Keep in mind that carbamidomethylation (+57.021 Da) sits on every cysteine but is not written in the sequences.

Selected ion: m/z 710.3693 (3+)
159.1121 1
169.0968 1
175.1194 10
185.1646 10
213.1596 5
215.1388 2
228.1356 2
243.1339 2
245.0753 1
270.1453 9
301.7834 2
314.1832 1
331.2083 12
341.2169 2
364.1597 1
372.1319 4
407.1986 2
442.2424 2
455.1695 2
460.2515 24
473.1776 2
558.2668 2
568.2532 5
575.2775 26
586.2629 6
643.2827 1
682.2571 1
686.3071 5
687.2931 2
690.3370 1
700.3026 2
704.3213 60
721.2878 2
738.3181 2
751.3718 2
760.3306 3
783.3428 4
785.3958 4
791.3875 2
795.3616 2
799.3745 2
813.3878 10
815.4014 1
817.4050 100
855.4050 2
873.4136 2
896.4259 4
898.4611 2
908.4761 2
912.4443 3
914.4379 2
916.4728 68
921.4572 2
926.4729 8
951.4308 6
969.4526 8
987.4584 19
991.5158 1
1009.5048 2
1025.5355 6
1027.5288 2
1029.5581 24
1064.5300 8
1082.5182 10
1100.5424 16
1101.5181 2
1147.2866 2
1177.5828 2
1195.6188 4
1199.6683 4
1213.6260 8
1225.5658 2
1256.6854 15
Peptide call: VSTPGGCTIGGLLVLEDEGVR
How sure: very strong, 99%
Alternatives: none
Molecular formula: C90H153N25O32S
Precursor mass error: +1.2 ppm
Source protein: Pyrroline-5-carboxylate reductase (SMACR_08891, A0A8S9A3Q4)
Protein's organism: Sordaria macrospora
Assigned peaks: 175.1194 = y1, 331.2083 = y3, 460.2515 = y4, 575.2775 = y5, 704.3213 = y6, 817.4050 = y7, 916.4728 = y8, 1029.5581 = y9, 1199.6683 = y11, 1256.6854 = y12, 760.3306 = b8, 873.4136 = b9, 987.4584 = b11, 1100.5424 = b12, 1213.6260 = b13, 314.1832 = y3-NH3, 442.2424 = y4-H2O, 686.3071 = y6-H2O, 687.2931 = y6-NH3, 898.4611 = y8-H2O, 169.0968 = b2-H2O, 270.1453 = b3-H2O, 855.4050 = b9-H2O, 969.4526 = b11-H2O, 1195.6188 = b13-H2O, 159.1121 = a2, 185.1646 = int. LV-CO, 213.1596 = int. LV, 215.1388 = int. TI, 228.1356 = int. IGG, 243.1339 = int. LE, 245.0753 = int. ED, 341.2169 = int. IGGL, 372.1319 = int. PGGC, 586.2629 = int. PGGCTI

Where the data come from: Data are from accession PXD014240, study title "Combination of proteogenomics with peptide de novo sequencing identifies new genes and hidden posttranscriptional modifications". This one is from Sordaria macrospora. Experimental condition: strain: R19027 (wild type); genotype: wild type; genome: PRJNA391581; material: mycelium; time: 7 days; medium: BMM liquid medium; method: trypsin digestion, pH 8. The protein sample was treated with trypsin for digestion.